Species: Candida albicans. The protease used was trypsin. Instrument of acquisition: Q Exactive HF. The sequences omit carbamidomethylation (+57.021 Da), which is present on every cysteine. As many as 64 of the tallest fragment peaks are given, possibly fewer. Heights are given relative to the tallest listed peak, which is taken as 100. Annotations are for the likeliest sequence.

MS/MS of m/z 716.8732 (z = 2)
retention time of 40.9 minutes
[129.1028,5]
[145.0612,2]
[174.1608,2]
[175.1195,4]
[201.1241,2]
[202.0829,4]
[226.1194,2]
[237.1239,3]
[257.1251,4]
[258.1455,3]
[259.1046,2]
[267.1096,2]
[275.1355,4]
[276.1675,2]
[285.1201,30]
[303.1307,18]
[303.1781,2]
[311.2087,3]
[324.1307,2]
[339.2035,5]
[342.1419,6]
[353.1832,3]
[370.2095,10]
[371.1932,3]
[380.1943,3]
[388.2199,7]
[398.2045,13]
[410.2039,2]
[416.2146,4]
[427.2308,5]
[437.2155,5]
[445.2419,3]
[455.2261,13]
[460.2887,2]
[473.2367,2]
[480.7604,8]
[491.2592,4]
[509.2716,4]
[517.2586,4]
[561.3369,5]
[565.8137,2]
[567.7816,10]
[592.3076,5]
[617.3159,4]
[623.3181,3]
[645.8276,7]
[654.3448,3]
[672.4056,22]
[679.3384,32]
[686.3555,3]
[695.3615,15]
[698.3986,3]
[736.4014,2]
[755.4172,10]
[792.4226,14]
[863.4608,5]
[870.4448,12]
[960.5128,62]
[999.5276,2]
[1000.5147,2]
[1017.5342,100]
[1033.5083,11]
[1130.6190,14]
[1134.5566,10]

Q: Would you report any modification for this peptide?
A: The answer is no.

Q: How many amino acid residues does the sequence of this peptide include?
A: 16 residues in total.

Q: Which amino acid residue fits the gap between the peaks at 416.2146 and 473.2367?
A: gap=57.0221; residue=glycine (G); residue mass=57.0215

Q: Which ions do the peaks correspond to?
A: 175.12 is y1, 303.18 is y3, 491.26 is y5, 592.31 is y6, 679.34 is y7, 792.42 is y8, 863.46 is y9, 960.51 is y10, 480.76 is y10++, 1017.53 is y11, 509.27 is y11++, 1130.62 is y12, 565.81 is y12++, 145.06 is b2, 202.08 is b3, 303.13 is b4, 416.21 is b5, 473.24 is b6, 999.53 is y11-H2O, 1000.51 is y11-NH3, 285.12 is b4-H2O, 398.20 is b5-H2O, 455.23 is b6-H2O, 623.32 is b8-H2O, 736.40 is b9-H2O, 275.14 is a4, 388.22 is a5, 445.24 is a6, 201.12 is internal IS, 226.12 is internal GPA, 339.20 is internal IGPA

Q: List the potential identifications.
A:
1) SGGTIGPAISTSTGAR (almost certain)

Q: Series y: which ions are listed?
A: y1, y3, y5, y6, y7, y8, y9, y10, y11 and y12.

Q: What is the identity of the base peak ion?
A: Assignment for m/z 1017.5342: y11, i.e. the last 11 residues (GPAISTSTGAR), charge 1+.

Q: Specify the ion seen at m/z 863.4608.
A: At m/z 863.4608 the ion is y9, which denotes the last 9 residues (AISTSTGAR), charge 1+.